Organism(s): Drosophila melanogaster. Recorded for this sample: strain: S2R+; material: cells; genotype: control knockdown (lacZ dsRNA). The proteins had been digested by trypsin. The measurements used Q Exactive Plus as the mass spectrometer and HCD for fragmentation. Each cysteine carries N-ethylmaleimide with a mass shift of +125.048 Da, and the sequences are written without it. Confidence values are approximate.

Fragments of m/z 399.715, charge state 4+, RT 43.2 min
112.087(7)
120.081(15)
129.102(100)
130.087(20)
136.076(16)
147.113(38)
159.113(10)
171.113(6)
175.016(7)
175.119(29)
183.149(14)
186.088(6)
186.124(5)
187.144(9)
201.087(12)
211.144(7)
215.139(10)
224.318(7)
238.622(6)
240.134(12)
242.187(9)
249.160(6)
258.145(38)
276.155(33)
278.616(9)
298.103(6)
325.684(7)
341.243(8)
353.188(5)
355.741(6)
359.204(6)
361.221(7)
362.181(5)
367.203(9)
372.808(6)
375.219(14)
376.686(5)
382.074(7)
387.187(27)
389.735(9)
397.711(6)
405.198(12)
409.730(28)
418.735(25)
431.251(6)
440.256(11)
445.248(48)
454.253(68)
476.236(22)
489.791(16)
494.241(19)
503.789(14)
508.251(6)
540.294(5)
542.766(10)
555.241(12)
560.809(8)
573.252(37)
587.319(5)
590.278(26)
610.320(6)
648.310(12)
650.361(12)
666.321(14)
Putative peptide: LKAAEHVSAVNAEEK (confidence 99%)
Mods: none
Bond coverage: 10 of 14
From protein: Kinesin heavy chain (Khc, P17210)
Location: 698-712
Measured neutral mass: 1594.831 Da
Stretches of unproven order: L1-K2, A3-H6
Explained peaks: y1-H2O (129.10), b9++ (454.25), b9-H2O++ (445.25), y1 (147.11), y2-H2O (258.15), y5-NH3 (573.25), y2 (276.16), b8-H2O++ (409.73), y3-H2O (387.19), y5 (590.28), b8++ (418.74), y4 (476.24), y1-NH3 (130.09), b10++ (503.79), b7++ (375.22), int(AE) (201.09), y3 (405.20), b6 (650.36), b2 (242.19), b11++ (560.81), b6++ (325.68), y4++ (238.62), int(NA) (186.09), int(AV) (171.11), b12-H2O++ (587.32)